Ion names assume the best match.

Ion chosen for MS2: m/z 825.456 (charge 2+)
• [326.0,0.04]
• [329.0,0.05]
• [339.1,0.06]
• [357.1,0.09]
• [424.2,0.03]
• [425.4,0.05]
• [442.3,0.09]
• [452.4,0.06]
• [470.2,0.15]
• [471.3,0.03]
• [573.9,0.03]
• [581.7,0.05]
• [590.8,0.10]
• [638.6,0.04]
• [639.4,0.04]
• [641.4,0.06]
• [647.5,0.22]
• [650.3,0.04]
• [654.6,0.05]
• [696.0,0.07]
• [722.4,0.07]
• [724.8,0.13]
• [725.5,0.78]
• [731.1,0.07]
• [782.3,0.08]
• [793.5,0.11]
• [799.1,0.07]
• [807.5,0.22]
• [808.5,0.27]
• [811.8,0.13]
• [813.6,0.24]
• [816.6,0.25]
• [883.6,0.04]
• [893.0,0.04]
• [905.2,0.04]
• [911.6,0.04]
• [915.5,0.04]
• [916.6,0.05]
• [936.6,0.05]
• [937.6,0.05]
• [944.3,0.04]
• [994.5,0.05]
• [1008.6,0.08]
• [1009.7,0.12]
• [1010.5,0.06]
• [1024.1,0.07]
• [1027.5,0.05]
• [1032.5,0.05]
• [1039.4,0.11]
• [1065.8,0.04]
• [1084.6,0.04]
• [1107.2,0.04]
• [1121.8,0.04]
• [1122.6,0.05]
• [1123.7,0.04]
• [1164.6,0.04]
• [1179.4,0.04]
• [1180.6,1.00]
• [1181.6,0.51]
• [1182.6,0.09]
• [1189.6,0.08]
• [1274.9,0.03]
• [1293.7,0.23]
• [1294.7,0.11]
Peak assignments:
y_7 722.4
y_11 1180.6
y_11++ 590.8
y_12 +L 1293.7
y_12++ 647.5
y_14++ +GV 725.5
b_4 357.1
b_5 +L 470.2
b_5-H2O 452.4
a_5 442.3
prec-H2O++ 816.6
b_5 M+1 471.3
y_11 M+1 1181.6
y_12 M+1 1294.7
What it could be: {"SLGVLPFTLNSGSPEK(+4.03)": "likely, 75%"}
Neutral mass: 1648.897 Da

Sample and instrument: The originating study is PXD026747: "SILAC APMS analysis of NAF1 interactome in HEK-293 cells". The biological material was derived from Homo sapiens. Sample details: strain: Flp-In T-REx 293; material: cells; time: 3 h induction. The enzyme used for digestion was trypsin. Instrument | LTQ Orbitrap Elite. Fragments were measured at unit resolution, so match them within 0.5 m/z.